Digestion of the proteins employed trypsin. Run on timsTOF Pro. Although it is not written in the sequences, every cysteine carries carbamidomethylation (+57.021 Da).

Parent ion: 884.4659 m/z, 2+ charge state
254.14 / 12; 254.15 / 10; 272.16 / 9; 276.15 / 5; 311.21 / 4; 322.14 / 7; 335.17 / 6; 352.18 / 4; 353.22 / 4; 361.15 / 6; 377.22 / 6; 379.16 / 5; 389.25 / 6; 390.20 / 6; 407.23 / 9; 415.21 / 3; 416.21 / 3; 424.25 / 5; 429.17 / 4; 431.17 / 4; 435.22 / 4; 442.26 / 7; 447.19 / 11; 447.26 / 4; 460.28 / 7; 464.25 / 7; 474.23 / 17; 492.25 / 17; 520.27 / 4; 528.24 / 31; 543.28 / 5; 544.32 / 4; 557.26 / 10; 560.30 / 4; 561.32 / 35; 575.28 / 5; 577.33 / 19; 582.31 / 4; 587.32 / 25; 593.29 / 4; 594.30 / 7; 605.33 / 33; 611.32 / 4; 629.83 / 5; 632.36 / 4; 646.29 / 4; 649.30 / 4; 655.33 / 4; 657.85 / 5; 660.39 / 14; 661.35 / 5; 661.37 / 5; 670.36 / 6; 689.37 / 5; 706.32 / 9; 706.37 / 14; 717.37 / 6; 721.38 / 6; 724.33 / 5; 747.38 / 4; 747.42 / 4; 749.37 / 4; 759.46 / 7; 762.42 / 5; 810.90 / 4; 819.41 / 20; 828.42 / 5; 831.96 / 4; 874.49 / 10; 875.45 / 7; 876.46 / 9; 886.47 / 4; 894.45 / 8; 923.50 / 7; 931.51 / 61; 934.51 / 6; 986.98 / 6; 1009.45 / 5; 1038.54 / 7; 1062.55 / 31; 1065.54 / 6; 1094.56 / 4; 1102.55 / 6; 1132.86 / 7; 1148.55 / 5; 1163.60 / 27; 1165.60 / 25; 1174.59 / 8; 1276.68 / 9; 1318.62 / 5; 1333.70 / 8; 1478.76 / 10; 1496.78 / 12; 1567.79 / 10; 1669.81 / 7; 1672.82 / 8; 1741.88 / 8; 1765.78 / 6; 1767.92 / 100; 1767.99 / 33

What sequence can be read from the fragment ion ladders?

At charge 2+, a precursor m/z of 884.4659 gives a neutral mass of 1766.917 Da.

Here is the y series, read from the C-terminus and starting from water plus a proton (19.018):
y ion 389.25: +370.23 = an unread stretch
y ion 460.28: +71.03 = A
y ion 561.32: +101.04 = T
y ion 660.39: +99.07 = V
y ion 759.46: +99.07 = V
y ion 874.49: +115.03 = D
y ion 931.51: +57.02 = G
y ion 1062.55: +131.04 = M
y ion 1163.60: +101.05 = T
y ion 1276.68: +113.08 = L/I
y ion 1333.70: +57.02 = G
y ion 1496.78: +163.08 = Y
Remaining mass between the last y ion and MH+: 271.14 = perhaps D + R (order unknown)

The b-ion series, read from the N-terminus, with a start of 1.007 (one proton):
b ion 272.16: +271.15 = an unread stretch
b ion 435.22: +163.06 = Y
b ion 492.25: +57.03 = G
b ion 605.33: +113.08 = L/I
b ion 706.37: +101.04 = T
b ion 894.45: +188.08 = perhaps G + M, or S + T (order unknown)

Putting the steps together: <gap 271.15>YGLTMGDVVTA<gap 370.23>. This is not a full sequence. L stands for leucine or isoleucine, which have the same mass.

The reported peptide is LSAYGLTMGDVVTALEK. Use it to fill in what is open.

Gap 271.15 -> LSA (271.153)
Gap 370.23 -> LEK (370.222)
Whole peptide: calculated 1766.912 Da, measured 1766.917.

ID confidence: 99%
What each peak is:
ion	m/z
p+	1767.92
y9+	931.51
y5+	561.32
b6+	605.33
y10+	1062.55
y11+	1163.60
b6-H2O+	587.32
b8-H2O+	819.41
a6+	577.33
b5+	492.25
b5-H2O+	474.23
b7+	706.37
y6+	660.39
y14+	1496.78
y8+	874.49
y15+	1567.79
b3-H2O+	254.15
y14-H2O+	1478.76
y12+	1276.68
a4+	407.23
b3+	272.16
y13+	1333.70
b9+	894.45
internal SAY	322.14
y7+	759.46
a5+	464.25
y4+	460.28
y4-H2O+	442.26
p-H2O++	875.45
y3+	389.25
b10+	1009.45
internal SAYG	379.16
y12-H2O++	629.83
b4+	435.22
y11++	582.31